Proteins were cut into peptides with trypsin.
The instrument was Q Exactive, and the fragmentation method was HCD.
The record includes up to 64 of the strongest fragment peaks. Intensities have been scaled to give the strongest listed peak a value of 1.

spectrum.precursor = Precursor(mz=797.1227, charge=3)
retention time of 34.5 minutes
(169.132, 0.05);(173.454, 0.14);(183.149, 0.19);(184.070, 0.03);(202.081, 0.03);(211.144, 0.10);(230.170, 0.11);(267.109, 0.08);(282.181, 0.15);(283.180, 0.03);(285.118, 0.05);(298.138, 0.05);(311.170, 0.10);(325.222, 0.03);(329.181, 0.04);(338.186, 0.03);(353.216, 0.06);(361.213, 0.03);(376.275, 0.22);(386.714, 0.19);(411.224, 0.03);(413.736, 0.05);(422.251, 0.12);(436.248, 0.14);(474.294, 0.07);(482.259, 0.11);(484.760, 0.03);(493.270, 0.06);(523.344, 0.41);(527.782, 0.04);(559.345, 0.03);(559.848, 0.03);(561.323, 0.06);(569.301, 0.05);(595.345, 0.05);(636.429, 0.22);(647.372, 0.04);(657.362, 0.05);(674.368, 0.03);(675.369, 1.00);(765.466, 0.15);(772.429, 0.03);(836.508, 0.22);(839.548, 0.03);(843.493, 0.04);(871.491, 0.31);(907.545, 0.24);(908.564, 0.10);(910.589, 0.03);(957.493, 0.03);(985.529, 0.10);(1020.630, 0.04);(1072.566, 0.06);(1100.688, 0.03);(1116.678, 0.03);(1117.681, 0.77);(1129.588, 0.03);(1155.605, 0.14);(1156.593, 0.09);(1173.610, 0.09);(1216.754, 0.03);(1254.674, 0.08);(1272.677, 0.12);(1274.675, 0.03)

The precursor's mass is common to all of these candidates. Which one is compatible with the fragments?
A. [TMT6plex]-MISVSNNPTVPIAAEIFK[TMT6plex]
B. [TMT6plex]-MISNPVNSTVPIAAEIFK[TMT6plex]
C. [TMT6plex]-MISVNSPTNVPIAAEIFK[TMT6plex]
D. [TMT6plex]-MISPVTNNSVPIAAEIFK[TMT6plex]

Answer: B
Series b and y, matched ions: 16 for A, 20 for B, 15 for C and 15 for D.

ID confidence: 0.99
What each peak is:
675.369  b4
1117.681  y8
523.344  y2
871.491  b6
907.545  y6
836.508  y5
636.429  y3
376.275  y1
183.149  PI-CO internal
765.466  y4
282.181  PIA internal
1155.605  b9-H2O
1272.677  b10
482.259  PIAAE internal
230.170  intact tag
211.144  PI internal
985.529  b7
311.170  NPV internal
1173.610  b9
1156.593  b9-NH3
1254.674  b10-H2O
474.294  b2
561.323  b3
1072.566  b8
353.216  PIAA internal
657.362  b4-H2O
595.345  PIAAEI internal
1020.630  y7
843.493  a6
647.372  a4
559.848  y8(2+) iso1
772.429  b5
559.345  y8(2+)
202.081  SN internal
184.070  SN-H2O internal
361.213  b1
1216.754  y9